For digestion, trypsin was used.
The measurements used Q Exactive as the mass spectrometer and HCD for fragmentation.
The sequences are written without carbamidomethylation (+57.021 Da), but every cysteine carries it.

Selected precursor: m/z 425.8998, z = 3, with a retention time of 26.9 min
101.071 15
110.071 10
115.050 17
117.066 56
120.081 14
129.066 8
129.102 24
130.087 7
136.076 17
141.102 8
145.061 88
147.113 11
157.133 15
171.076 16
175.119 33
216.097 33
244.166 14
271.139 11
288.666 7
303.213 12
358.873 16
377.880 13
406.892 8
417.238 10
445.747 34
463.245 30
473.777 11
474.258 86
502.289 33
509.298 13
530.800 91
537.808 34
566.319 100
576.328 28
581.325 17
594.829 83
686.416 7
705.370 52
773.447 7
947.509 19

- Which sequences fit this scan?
  SGALK[GG]ELCKR (confident)

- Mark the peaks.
  175.119 (y1), 303.213 (y2), 463.245 (y3), 576.328 (y4), 288.666 (y4++), 705.370 (y5), 947.509 (y6), 474.258 (y6++), 530.800 (y7++), 566.319 (y8++), 377.880 (y8+++), 594.829 (y9++), 145.061 (b2), 216.097 (b3), 117.066 (a2), 101.071 (int. GA-CO), 129.066 (int. GA)